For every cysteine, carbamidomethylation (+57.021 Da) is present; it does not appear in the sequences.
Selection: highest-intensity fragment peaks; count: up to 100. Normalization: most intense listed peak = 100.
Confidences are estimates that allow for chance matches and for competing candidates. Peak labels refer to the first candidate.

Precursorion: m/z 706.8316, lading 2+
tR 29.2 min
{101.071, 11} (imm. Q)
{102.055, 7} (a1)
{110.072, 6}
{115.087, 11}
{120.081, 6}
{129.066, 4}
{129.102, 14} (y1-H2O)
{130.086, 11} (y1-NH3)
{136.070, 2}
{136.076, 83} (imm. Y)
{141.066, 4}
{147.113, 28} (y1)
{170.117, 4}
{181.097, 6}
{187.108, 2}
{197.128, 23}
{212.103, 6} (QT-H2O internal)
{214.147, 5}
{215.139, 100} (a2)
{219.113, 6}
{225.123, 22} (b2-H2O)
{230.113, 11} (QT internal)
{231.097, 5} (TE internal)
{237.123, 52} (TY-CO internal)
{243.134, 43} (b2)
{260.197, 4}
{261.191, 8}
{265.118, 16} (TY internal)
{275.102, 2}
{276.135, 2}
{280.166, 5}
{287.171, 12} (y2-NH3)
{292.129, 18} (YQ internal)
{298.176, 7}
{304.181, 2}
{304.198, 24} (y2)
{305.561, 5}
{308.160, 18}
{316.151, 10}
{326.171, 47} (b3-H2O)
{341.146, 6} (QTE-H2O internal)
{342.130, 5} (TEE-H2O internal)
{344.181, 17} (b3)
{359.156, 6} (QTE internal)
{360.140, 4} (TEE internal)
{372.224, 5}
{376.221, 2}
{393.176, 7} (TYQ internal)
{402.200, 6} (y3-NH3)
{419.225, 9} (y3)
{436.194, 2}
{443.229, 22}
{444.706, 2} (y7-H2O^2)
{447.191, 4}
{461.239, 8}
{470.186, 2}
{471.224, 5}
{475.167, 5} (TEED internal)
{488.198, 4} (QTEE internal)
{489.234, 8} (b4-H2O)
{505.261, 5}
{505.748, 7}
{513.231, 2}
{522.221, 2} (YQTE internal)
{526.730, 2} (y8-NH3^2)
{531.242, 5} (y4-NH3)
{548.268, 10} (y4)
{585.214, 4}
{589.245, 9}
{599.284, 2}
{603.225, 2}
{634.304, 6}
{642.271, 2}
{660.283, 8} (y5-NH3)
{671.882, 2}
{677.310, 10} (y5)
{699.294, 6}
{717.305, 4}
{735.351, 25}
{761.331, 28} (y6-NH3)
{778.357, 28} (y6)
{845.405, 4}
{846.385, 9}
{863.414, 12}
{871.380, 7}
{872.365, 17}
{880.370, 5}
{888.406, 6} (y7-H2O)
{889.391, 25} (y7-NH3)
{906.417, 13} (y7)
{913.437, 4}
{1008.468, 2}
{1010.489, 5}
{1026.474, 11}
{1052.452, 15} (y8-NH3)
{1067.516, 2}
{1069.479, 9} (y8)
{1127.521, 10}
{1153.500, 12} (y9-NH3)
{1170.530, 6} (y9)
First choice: ELTYQTEEDR(cit)K
Certainty: 0.90
Modified residues: citrullination on R10; Elemental formula: C59H93N15O25; Theoretical neutral mass: 1411.6467 Da; Error: +1.4 ppm; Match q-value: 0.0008; Observed mass: 1411.649 Da; Order taken from the database: E1-L2

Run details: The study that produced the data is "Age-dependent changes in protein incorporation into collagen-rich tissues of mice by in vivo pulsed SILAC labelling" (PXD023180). Sample species: Mus musculus. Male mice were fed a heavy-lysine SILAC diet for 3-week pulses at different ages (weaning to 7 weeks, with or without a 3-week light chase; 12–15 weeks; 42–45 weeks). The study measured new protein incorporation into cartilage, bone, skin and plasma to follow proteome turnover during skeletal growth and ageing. Sample conditions: treatment: pulsed SILAC heavy lysine diet. Cleaved with trypsin. The fragmentation method was HCD.